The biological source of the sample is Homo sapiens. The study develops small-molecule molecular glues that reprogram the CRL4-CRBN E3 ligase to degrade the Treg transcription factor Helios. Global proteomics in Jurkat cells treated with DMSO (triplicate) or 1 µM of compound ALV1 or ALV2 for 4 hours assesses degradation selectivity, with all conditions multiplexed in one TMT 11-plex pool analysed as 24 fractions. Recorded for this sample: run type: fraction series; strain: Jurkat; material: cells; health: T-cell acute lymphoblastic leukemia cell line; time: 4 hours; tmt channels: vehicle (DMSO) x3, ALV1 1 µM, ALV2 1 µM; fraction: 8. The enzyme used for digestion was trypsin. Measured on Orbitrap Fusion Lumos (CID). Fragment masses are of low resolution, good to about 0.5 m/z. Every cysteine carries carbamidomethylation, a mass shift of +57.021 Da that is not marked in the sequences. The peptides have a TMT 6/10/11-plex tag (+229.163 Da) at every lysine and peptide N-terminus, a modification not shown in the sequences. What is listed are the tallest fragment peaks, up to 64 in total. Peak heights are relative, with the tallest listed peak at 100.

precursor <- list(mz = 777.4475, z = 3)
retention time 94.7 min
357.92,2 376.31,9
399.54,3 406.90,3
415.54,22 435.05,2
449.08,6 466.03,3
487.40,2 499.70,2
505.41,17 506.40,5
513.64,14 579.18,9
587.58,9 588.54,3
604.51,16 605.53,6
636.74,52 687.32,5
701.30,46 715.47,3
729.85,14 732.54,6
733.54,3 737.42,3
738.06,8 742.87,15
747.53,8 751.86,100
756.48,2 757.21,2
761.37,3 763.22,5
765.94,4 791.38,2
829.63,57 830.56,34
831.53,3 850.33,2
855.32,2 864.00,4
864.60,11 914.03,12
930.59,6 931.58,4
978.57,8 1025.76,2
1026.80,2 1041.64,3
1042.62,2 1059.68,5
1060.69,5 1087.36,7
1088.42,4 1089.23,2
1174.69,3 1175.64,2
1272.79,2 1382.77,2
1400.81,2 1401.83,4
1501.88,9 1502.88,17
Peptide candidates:
  KPLVEMDETPQVEK: near certain
PTMs: only the fixed ones
Monoisotopic mass: 2329.3172 Da
Explained intensity: 76%
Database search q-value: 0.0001
Peak identities:
357.92,2(?) 376.31,9(y1)
399.54,3(b3^2) 406.90,3(?)
415.54,22(y5^2) 435.05,2(?)
449.08,6(b4^2) 466.03,3(y6^2)
487.40,2(y2-H2O) 499.70,2(?)
505.41,17(y2) 506.40,5(y2 M+1)
513.64,14(b5^2) 579.18,9(b6^2 or y8-H2O^2)
587.58,9(b1) 588.54,3(b1 M+1)
604.51,16(y3) 605.53,6(y3 M+1)
636.74,52(b7^2) 687.32,5(?)
701.30,46(b8^2) 715.47,3(y4-NH3)
729.85,14(?) 732.54,6(y4)
733.54,3(y4 M+1) 737.42,3(?)
738.06,8(?) 742.87,15(b9-H2O^2 or b9-NH3^2)
747.53,8(?) 751.86,100(b9^2)
756.48,2(?) 757.21,2(?)
761.37,3(?) 763.22,5(?)
765.94,4(?) 791.38,2(?)
829.63,57(y5) 830.56,34(y5 M+1)
831.53,3(?) 850.33,2(?)
855.32,2(?) 864.00,4(?)
864.60,11(?) 914.03,12(?)
930.59,6(y6) 931.58,4(y6 M+1)
978.57,8(?) 1025.76,2(b5)
1026.80,2(?) 1041.64,3(y7-H2O)
1042.62,2(?) 1059.68,5(y7)
1060.69,5(?) 1087.36,7(?)
1088.42,4(?) 1089.23,2(?)
1174.69,3(y8) 1175.64,2(y8 M+1)
1272.79,2(?) 1382.77,2(?)
1400.81,2(b8) 1401.83,4(?)
1501.88,9(b9) 1502.88,17(?)